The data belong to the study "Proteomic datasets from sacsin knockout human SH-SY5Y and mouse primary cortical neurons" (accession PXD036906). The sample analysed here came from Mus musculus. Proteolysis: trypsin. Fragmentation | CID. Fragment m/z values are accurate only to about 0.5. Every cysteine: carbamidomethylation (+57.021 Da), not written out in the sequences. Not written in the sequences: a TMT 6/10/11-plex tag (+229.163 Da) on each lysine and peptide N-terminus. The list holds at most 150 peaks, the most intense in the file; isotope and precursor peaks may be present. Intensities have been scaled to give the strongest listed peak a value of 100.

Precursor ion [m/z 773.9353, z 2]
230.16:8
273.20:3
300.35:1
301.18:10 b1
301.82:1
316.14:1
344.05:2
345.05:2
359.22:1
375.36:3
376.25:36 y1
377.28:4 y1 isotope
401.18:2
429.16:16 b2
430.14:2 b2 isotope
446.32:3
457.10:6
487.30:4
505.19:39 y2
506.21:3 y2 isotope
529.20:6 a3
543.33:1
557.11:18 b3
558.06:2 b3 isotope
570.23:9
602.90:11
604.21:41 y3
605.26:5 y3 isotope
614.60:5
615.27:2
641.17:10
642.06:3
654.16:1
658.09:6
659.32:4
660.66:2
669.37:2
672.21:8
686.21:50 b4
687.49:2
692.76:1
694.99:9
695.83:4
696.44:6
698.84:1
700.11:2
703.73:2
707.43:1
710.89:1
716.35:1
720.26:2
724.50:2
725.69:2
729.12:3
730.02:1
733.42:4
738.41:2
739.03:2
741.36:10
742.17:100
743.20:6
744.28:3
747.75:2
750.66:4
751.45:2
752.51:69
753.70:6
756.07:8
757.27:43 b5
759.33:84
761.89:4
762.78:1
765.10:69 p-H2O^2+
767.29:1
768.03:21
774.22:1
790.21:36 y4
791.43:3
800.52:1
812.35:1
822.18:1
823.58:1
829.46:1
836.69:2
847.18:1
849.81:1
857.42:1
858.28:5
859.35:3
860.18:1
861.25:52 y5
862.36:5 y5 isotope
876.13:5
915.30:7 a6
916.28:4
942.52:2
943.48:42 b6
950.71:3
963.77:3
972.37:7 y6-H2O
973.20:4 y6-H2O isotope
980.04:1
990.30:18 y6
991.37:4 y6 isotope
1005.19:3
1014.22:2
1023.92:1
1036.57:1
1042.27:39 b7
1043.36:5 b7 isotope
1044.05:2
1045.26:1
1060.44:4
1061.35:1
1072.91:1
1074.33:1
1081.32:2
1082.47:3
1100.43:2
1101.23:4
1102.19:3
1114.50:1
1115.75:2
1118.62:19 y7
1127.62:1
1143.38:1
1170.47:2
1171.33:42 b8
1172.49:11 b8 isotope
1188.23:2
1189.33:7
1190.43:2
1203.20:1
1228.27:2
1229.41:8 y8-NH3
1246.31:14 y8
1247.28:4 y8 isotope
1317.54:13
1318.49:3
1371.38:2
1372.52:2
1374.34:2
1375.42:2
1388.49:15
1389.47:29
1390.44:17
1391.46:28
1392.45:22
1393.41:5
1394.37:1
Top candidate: AQQEAWVEK, probability 0.99
Chemical formula: C64[13C]8H113N15[15N]2O20 | Calculated mass: 1545.8557 Da | Precursor error: +0.2 ppm | Share of listed intensity explained: 48% | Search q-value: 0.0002 | Measured neutral mass: 1545.856 Da | Order not fixed by the main ion series: none